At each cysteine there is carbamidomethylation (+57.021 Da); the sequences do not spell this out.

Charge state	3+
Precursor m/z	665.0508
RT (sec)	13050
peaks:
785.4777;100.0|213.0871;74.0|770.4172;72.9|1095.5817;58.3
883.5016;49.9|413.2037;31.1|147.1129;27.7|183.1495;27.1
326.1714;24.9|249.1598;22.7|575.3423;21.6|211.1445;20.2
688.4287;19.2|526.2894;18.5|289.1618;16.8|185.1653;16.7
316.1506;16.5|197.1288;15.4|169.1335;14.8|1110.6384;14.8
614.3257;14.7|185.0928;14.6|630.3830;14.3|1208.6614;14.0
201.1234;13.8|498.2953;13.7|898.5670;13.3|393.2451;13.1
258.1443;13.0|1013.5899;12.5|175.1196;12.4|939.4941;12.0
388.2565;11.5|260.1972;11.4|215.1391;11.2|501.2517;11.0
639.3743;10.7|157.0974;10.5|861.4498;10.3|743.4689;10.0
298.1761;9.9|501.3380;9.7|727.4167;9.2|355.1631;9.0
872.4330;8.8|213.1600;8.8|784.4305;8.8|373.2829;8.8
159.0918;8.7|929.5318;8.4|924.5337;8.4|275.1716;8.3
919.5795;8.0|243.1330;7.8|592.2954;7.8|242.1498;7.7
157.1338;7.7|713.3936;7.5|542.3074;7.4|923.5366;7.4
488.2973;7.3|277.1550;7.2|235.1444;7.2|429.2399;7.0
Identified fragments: 147.1129 y1, 157.0974 b2, 183.1495 LP-CO internal, 185.0928 PD-CO internal, 201.1234 VT internal, 211.1445 LP internal, 213.0871 PD internal, 258.1443 b3, 260.1972 y2, 298.1761 PLS internal, 316.1506 LSD internal, 326.1714 DLP internal, 373.2829 y3, 393.2451 y7(2+), 413.2037 PLSD internal, 498.2953 y9-H2O(2+), 526.2894 PLSDI internal, 542.3074 b5, 575.3423 y5, 639.3743 PLSDIL internal, 688.4287 y6, 770.4172 b7, 785.4777 y7, 883.5016 b8, 898.5670 y8, 1013.5899 y9, 1095.5817 b10, 1110.6384 y10, 1208.6614 b11
Candidate: GVTQRLDLPDLPLSDILK, 0.99
Formula: C89H153N23O28
Calculated monoisotopic mass: 1992.1255 Da
Precursor mass error: +2.5 ppm
Bonds covered: 13 of 17
Neutral mass: 1992.131 Da
Order not shown by the fragments: G1-V2, Q4-R5, L6-D7, S14-D15
Further peaks fit a co-eluting peptide: YITDVLTEEDALEILQK/3 at m/z 665.02, with 275.1716 y2, 277.1550 b2, 388.2565 y3, 501.3380 y4, 592.2954 b5, 630.3830 y5, 743.4689 y6, 929.5318 y8

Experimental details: This one is from Homo sapiens. Sample details: material: cell line; strain: OVCAR5. The peptides come from proteins digested with trypsin. Ions fragmented via HCD.